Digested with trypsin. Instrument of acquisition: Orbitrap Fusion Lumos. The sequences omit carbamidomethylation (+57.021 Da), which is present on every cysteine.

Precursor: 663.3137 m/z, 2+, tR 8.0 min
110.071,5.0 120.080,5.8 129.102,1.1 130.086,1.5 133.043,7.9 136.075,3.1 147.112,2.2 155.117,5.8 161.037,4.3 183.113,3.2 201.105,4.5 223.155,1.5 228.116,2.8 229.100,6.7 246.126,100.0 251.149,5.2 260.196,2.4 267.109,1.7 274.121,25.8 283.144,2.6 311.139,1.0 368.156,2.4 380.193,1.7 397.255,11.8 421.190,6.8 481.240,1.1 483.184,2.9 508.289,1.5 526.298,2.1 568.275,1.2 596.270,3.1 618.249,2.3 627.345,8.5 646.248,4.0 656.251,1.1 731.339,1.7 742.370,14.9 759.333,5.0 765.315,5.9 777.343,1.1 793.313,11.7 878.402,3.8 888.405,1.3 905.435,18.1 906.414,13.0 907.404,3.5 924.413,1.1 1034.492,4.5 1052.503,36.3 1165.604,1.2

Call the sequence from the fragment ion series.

Precursor record: m/z 663.3137 | charge 2+ | neutral mass 1324.613 Da.

y series, C-terminal end first, starting from the mass of water plus a proton (19.018):
y1 147.112: +128.094 = K
y2 260.196: +113.084 = L/I
y3 397.255: +137.059 = H
y4 526.298: +129.043 = E
y5 627.345: +101.047 = T
y6 742.370: +115.025 = D
y7 905.435: +163.065 = Y
y8 1052.503: +147.068 = F
What is left from the last y ion to MH+: 273.12 = tentatively C(+57.02) + L/I, or S + W, order unknown

b series, N-terminal residue first, counted from a proton (1.007):
b2 274.121: +273.114 = tentatively C(+57.02) + L/I, or S + W, order unknown
b3 421.190: +147.069 = F

That gives [273.114]FYDTEHLK; these steps do not settle the rest. Any L could be I.

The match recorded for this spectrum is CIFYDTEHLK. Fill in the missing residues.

C(+57.02)I weighs 273.115, for the gap of 273.114.
Calculated mass 1324.612 Da; observed 1324.613 Da.

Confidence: almost certain
Peak assignments:
y1: 147.112
y2: 260.196
y3: 397.255
y4: 526.298
y5: 627.345
y6: 742.370
y7: 905.435
y8: 1052.503
b2: 274.121
b3: 421.190
y1-H2O: 129.102
y1-NH3: 130.086
y4-H2O: 508.289
y7-NH3: 888.405
y8-H2O: 1034.492
a1: 133.043
a2: 246.126
int(HL-CO): 223.155
int(HL): 251.149
int(EH): 267.109
int(FY-CO): 283.144
int(FY): 311.139
int(TEH): 368.156
int(EHL): 380.193
int(TEHL): 481.240
int(DTEH): 483.184
imm(H): 110.071
imm(F): 120.080
imm(Y): 136.075